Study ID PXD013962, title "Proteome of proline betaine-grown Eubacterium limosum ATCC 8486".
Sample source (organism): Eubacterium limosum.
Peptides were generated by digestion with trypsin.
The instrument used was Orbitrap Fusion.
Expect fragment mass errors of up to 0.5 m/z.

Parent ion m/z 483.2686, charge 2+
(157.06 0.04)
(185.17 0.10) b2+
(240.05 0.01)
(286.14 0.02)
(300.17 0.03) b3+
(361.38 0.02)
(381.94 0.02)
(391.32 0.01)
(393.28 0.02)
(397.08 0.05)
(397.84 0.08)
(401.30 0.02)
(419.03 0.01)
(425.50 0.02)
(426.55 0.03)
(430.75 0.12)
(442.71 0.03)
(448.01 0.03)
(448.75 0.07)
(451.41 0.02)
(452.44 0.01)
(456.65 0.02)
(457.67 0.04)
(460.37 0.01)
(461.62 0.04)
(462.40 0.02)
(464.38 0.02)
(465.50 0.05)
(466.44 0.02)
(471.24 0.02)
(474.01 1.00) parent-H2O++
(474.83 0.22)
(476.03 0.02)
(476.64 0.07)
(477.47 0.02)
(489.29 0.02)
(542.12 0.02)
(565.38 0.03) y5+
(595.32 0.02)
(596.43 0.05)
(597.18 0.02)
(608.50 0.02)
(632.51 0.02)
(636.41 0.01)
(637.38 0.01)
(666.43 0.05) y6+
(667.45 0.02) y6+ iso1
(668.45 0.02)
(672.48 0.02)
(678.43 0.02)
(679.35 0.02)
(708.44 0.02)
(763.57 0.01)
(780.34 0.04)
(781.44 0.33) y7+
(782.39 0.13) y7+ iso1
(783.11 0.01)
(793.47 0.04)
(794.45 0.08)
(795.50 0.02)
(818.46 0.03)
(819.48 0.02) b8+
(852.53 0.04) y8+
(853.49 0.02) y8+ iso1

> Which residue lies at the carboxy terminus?
Residue: lysine (K).

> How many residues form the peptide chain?
It has 9 residues.

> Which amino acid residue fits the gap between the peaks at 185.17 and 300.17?
It works out to 115.00, which fits aspartate (D) (residue mass 115.03).

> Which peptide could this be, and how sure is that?
LADTTAFVK
Confidence in the match: 99%

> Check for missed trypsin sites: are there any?
No site was missed.

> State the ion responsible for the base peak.
The ion at m/z 474.01 is parent-H2O++, corresponding to the whole peptide after loss of water.

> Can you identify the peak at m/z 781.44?
Assignment for m/z 781.44: y7+, i.e. the last 7 residues (DTTAFVK), charge 1+.